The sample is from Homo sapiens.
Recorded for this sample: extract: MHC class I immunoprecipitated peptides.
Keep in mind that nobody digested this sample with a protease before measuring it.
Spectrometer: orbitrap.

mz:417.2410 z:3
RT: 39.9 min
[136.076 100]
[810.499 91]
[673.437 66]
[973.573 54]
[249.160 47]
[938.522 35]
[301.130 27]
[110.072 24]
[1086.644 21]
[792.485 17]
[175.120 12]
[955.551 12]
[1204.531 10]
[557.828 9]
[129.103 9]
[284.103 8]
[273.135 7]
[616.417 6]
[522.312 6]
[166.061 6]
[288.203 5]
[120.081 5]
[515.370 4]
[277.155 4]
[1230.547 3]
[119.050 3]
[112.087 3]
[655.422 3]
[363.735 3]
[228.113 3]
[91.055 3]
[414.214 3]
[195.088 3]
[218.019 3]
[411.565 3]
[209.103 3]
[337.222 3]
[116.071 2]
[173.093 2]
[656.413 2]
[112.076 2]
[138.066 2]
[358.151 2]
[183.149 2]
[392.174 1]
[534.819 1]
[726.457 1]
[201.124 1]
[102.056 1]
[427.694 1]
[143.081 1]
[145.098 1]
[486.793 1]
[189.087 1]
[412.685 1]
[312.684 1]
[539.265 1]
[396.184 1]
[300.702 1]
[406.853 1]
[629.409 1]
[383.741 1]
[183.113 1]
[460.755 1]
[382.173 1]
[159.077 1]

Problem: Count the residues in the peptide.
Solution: 10 amino acid residues.

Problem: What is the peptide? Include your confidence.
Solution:
- YIYHGTVKLR [almost certain, 99%]

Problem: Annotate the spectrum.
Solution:
175.120,y1+
288.203,y2+
515.370,y4+
616.417,y5+
673.437,y6+
337.222,y6++
810.499,y7+
973.573,y8+
1086.644,y9+
277.155,b2+
655.422,y6-H2O+
656.413,y6-NH3+
792.485,y7-H2O+
955.551,y8-H2O+
534.819,y9-H2O++
249.160,a2+
411.565,prec-NH3+++
159.077,int(GT)
183.113,int(TV-H2O)
195.088,int(HG)
201.124,int(TV)
273.135,int(YH-CO)
301.130,int(YH)
358.151,int(YHG)
414.214,int(IYH)
110.072,immonium H
112.087,immonium R-NH3
136.076,immonium Y

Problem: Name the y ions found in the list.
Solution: y1, y2, y4, y5, y6, y7, y8 and y9.

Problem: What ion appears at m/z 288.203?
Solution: Ion y2+ is the peak at m/z 288.203: the last 2 residues (LR), charge 1+.

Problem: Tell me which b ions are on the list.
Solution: b2.

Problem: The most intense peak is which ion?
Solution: The peak at m/z 136.076 comes from immonium Y, that is, the immonium ion of tyrosine.